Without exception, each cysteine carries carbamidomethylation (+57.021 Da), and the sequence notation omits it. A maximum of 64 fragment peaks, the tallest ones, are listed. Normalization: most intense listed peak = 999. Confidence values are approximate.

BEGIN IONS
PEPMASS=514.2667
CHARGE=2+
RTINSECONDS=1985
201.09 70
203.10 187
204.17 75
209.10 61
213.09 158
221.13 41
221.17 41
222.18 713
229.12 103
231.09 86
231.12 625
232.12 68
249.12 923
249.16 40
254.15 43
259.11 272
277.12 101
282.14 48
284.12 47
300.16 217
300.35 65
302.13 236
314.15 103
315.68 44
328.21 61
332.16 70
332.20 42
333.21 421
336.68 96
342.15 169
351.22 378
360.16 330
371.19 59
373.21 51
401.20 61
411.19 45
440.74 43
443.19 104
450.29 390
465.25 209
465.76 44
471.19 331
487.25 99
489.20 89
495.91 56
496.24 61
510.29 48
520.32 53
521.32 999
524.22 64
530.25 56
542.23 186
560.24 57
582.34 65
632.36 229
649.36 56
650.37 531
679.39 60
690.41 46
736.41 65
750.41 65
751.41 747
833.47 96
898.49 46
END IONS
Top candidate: EFTEAVEAK[Label:2H(4)]
Conf.: 0.99
PTMs: a SILAC label on K9 | Formula: C45H66[2H]4N10O17 | Precursor error: +1.7 ppm | Backbone bonds with an ion: 7 of 8 | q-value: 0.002 | From protein: Prohibitin 1 (PHB1, P35232) | Protein positions: 178-186 | Precursor neutral mass: 1026.519 Da
Ions assigned: 201.09 is internal EA; 204.17 is y2-18; 222.18 is y2; 229.12 is internal VE; 249.12 is a2; 259.11 is b2-18; 277.12 is b2; 282.14 is internal EAV-18; 284.12 is internal TEA-18; 300.16 is internal EAV; 302.13 is internal TEA; 333.21 is y3-18; 351.22 is y3; 360.16 is b3-18; 371.19 is internal AVEA; 401.20 is internal TEAV; 440.74 is y8-18^2+; 450.29 is y4; 489.20 is b4-18; 521.32 is y5; 560.24 is b5-18; 632.36 is y6-18; 650.37 is y6; 751.41 is y7; 898.49 is y8

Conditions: The sample derives from Homo sapiens. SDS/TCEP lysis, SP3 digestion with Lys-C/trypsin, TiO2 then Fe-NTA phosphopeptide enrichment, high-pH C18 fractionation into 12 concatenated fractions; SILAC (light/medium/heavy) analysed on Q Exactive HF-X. Enzymatic digestion was performed using trypsin. Fragmentation was carried out by HCD, with Q Exactive HF-X as the instrument.